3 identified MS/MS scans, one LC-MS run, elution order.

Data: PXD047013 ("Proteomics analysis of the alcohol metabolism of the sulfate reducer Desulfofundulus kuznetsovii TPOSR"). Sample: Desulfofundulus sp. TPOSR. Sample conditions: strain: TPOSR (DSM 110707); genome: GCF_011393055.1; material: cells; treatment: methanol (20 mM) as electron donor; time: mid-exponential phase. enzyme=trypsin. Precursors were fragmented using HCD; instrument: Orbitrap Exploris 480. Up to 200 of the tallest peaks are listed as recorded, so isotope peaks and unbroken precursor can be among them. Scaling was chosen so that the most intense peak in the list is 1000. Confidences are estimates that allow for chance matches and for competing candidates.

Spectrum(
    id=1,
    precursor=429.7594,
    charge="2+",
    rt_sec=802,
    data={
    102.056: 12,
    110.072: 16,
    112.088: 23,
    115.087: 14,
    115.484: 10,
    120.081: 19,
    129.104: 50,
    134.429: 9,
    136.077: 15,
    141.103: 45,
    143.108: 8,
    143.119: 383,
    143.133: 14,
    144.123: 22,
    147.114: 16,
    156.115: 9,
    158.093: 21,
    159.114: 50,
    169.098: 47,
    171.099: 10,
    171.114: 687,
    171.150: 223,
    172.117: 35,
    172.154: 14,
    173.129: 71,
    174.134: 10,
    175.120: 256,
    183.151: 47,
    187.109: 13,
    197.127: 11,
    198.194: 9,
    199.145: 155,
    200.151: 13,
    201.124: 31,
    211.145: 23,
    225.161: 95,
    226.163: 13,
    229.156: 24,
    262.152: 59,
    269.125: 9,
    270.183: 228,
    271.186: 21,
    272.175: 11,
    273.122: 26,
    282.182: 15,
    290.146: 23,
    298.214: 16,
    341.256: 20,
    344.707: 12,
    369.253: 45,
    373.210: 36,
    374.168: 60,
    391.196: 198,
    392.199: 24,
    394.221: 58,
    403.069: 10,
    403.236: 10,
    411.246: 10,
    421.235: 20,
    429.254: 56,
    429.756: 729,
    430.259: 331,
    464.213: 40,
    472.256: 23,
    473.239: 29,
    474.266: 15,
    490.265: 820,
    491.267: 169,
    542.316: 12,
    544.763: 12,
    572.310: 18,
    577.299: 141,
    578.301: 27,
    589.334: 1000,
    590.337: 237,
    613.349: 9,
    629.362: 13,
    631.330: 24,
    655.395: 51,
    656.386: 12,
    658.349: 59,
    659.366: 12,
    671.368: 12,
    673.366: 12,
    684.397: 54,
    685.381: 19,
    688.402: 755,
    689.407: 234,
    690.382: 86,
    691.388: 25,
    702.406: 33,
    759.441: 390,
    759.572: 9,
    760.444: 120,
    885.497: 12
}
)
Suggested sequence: VAVVVTDR [confident, 99%]
Modified residues: none; Calculated mass: 857.4971 Da; Bonds covered: 7 of 7; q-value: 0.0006
Ion assignments:
- 112.088: immonium R-NH3
- 143.119: a2+
- 144.123: a2+ isotope
- 158.093: y1-NH3+
- 171.114: b2+
- 171.150: VV-CO internal
- 172.117: b2+ isotope
- 172.154: VV-CO internal isotope
- 173.129: VT-CO internal
- 174.134: VT-CO internal isotope
- 175.120: y1+
- 199.145: VV internal
- 200.151: VV internal isotope
- 201.124: VT internal
- 270.183: b3+
- 271.186: b3+ isotope
- 273.122: y2-NH3+
- 290.146: y2+
- 298.214: VVV internal
- 341.256: a4+
- 344.707: y6++
- 369.253: b4+
- 374.168: y3-NH3+
- 391.196: y3+
- 392.199: y3+ isotope
- 429.756: precursor++
- 430.259: precursor++ isotope
- 472.256: y4-H2O+
- 473.239: y4-NH3+
- 490.265: y4+
- 491.267: y4+ isotope
- 572.310: y5-NH3+
- 589.334: y5+
- 590.337: y5+ isotope
- 684.397: b7+
- 688.402: y6+
- 689.407: y6+ isotope
- 759.441: y7+
- 760.444: y7+ isotope

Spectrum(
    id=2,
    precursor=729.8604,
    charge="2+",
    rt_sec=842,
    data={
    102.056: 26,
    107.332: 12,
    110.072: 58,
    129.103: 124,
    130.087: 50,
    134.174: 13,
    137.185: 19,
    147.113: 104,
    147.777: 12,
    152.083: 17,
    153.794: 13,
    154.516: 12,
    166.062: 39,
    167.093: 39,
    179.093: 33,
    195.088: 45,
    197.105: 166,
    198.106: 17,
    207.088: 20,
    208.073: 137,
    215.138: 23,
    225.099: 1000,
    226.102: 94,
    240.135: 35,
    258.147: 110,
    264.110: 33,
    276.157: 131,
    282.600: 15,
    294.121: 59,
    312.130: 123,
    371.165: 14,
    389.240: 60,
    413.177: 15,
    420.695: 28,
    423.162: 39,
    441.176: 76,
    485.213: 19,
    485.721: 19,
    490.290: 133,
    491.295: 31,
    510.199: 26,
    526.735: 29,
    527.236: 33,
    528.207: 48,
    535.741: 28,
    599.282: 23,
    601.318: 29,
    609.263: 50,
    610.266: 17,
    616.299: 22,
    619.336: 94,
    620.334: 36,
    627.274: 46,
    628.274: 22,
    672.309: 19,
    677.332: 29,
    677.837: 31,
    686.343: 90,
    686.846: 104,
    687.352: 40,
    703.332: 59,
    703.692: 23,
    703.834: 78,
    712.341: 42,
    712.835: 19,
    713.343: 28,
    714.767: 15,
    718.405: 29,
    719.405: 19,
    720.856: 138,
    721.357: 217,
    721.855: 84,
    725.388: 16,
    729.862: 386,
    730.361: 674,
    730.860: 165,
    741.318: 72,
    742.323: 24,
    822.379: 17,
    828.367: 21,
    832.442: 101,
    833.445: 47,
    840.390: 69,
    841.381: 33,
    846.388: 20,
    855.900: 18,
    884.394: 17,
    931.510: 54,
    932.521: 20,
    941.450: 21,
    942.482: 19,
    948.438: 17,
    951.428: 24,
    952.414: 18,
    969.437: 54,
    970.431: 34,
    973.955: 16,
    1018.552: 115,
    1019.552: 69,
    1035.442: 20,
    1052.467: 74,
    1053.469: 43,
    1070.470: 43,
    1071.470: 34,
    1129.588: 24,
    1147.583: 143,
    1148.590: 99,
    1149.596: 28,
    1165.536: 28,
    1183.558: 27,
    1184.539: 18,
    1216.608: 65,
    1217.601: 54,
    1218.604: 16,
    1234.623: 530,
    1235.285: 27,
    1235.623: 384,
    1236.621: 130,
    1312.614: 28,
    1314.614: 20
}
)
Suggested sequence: SHSESVNVETIEK [confident, 99%]
Modified residues: none; Calculated mass: 1457.6998 Da; Bonds covered: 12 of 12; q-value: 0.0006
Ion assignments:
- 102.056: immonium E
- 110.072: immonium H
- 129.103: y1-H2O+
- 130.087: y1-NH3+
- 147.113: y1+
- 197.105: a2+
- 198.106: a2+ isotope
- 207.088: b2-H2O+
- 215.138: TI internal
- 225.099: b2+
- 226.102: b2+ isotope
- 258.147: y2-H2O+
- 276.157: y2+
- 294.121: b3-H2O+
- 312.130: b3+
- 371.165: b7++
- 389.240: y3+
- 413.177: a4+
- 420.695: b8++
- 423.162: b4-H2O+
- 441.176: b4+
- 485.213: b9++
- 490.290: y4+
- 491.295: y4+ isotope
- 510.199: b5-H2O+
- 526.735: b10-H2O++
- 527.236: b10-NH3++
- 528.207: b5+
- 535.741: b10++
- 599.282: a6+
- 601.318: y5-H2O+
- 609.263: b6-H2O+
- 610.266: b6-H2O+ isotope
- 619.336: y5+
- 620.334: y5+ isotope
- 627.274: b6+
- 628.274: b6+ isotope
- 677.332: y12-H2O++
- 677.837: y12-NH3++
- 686.343: y12++
- 686.846: y12++ isotope
- 687.352: y12++ 2nd isotope
- 718.405: y6+
- 719.405: y6+ isotope
- 720.856: precursor-H2O++
- 721.357: precursor-NH3++
- 721.855: precursor-NH3++ isotope
- 729.862: precursor++
- 730.361: precursor++ isotope
- 730.860: precursor++ 2nd isotope
- 741.318: b7+
- 742.323: b7+ isotope
- 822.379: b8-H2O+
- 832.442: y7+
- 833.445: y7+ isotope
- 840.390: b8+
- 931.510: y8+
- 932.521: y8+ isotope
- 951.428: b9-H2O+
- 952.414: b9-NH3+
- 969.437: b9+
- 1018.552: y9+
- 1019.552: y9+ isotope
- 1052.467: b10-H2O+
- 1053.469: b10-H2O+ isotope
- 1070.470: b10+
- 1071.470: b10+ isotope
- 1129.588: y10-H2O+
- 1147.583: y10+
- 1148.590: y10+ isotope
- 1149.596: y10+ 2nd isotope
- 1165.536: b11-H2O+
- 1183.558: b11+
- 1216.608: y11-H2O+
- 1217.601: y11-H2O+ isotope
- 1218.604: y11-H2O+ 2nd isotope
- 1234.623: y11+
- 1235.623: y11+ isotope
- 1236.621: y11+ 2nd isotope
- 1312.614: b12+

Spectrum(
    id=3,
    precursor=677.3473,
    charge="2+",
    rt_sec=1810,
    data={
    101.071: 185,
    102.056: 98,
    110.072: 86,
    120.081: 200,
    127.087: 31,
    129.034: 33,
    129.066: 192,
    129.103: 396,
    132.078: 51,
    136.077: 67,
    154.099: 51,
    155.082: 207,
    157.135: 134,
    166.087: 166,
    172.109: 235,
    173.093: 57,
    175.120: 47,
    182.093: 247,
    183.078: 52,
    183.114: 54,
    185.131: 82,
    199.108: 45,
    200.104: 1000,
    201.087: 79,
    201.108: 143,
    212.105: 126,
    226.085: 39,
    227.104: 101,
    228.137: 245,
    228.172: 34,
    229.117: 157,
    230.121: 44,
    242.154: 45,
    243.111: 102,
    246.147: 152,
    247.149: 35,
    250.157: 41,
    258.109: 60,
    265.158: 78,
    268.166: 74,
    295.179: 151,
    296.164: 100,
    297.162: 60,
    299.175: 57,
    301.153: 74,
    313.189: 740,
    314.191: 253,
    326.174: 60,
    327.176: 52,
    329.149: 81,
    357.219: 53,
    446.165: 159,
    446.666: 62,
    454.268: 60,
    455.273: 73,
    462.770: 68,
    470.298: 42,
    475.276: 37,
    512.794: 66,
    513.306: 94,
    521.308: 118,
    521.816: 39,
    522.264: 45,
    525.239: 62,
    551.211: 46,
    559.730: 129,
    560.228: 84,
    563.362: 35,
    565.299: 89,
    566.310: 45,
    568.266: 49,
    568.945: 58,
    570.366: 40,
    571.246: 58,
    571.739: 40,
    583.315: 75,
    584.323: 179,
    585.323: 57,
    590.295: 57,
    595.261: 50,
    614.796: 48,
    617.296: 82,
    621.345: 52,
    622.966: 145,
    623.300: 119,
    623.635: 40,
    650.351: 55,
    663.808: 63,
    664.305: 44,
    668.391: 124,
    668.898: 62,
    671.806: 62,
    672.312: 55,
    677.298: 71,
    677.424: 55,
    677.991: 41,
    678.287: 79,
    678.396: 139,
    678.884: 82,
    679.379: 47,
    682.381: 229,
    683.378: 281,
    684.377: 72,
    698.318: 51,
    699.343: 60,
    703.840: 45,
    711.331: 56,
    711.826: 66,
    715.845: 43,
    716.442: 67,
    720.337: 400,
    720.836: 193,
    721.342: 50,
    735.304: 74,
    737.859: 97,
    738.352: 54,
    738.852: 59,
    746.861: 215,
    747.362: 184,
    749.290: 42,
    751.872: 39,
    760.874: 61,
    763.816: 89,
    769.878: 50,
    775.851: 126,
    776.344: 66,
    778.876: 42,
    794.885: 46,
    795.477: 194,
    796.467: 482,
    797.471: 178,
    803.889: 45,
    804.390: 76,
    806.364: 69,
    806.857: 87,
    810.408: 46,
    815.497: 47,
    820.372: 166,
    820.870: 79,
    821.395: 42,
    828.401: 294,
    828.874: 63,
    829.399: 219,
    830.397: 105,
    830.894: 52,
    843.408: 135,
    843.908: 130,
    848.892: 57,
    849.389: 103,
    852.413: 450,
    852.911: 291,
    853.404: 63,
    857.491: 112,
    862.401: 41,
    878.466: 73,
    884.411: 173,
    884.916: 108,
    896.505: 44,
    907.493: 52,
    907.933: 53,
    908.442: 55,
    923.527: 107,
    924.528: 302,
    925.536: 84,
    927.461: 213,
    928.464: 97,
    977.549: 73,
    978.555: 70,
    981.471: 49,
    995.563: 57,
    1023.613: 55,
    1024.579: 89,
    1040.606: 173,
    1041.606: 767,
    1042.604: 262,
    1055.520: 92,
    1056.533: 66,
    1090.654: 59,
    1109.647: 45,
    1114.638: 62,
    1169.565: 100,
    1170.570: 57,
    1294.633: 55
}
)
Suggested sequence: ALNQVEDFVYR [fairly confident, 90%]
Modified residues: none; Calculated mass: 1352.6725 Da; Bonds covered: 7 of 10; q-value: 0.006
Ion assignments:
- 101.071: immonium Q
- 102.056: immonium E
- 120.081: immonium F
- 136.077: immonium Y
- 157.135: a2+
- 175.120: y1+
- 185.131: b2+
- 299.175: b3+
- 566.310: y4-H2O+
- 584.323: y4+
- 585.323: y4+ isotope
- 699.343: y5+
- 828.401: y6+
- 829.399: y6+ isotope
- 830.397: y6+ 2nd isotope
- 927.461: y7+
- 928.464: y7+ isotope
- 1055.520: y8+
- 1169.565: y9+
- 1170.570: y9+ isotope